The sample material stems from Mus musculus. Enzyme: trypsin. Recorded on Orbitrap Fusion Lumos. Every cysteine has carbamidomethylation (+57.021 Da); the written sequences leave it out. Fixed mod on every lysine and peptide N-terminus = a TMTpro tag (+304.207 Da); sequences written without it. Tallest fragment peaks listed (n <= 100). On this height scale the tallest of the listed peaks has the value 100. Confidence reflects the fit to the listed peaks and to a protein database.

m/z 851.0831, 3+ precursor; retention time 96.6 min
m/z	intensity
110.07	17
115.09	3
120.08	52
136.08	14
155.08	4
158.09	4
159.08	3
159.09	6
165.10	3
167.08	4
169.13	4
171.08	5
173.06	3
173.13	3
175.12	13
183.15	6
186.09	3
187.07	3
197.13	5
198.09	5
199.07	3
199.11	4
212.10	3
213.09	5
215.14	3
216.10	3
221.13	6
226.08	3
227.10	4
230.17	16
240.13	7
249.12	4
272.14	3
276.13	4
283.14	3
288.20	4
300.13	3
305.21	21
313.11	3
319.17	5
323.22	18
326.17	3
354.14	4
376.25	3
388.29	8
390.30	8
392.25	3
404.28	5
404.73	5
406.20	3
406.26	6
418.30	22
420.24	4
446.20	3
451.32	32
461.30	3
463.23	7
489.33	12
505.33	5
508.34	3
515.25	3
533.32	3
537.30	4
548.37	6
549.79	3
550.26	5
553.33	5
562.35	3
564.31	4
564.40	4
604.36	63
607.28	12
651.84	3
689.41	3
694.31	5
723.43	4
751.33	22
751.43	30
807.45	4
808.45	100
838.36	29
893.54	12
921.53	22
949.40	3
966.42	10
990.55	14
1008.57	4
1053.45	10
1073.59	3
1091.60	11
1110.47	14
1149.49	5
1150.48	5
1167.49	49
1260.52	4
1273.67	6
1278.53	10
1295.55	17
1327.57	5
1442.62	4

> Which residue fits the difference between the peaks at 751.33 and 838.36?
The gap is 87.03, which matches serine (S), residue mass 87.03.

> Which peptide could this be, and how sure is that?
#1 LADFGLSTFQGGSQSGSGSGSGSR (0.99)

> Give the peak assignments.
120.08 immonium F, 158.09 y1-NH3, 159.08 int. AD-CO, 175.12 y1, 186.09 int. QG, 187.07 int. AD, 198.09 int. SQ-H2O, 216.10 int. SQ, 221.13 int. TF-CO, 249.12 int. TF, 276.13 int. FQ, 305.21 intact tag, 319.17 y3, 390.30 a1, 406.20 y4, 418.30 b1, 446.20 y5-NH3, 463.23 y5, 489.33 b2, 550.26 y6, 604.36 b3, 607.28 y7, 694.31 y8, 723.43 a4, 751.33 y9, 751.43 b4, 808.45 b5, 838.36 y10, 893.54 a6, 921.53 b6, 949.40 y11-NH3, 966.42 y11, 990.55 b7-H2O, 1008.57 b7, 1053.45 y12, 1091.60 b8-H2O, 1110.47 y13, 1149.49 y14-H2O, 1150.48 y14-NH3, 1167.49 y14, 1278.53 y15-NH3, 1295.55 y15, 1442.62 y16

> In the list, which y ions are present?
y1, y3, y4, y5, y6, y7, y8, y9, y10, y11, y12, y13, y14, y15 and y16.

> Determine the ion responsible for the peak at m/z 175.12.
The peak at m/z 175.12 is the ion y1, which here means the last residue (R), charge 1+.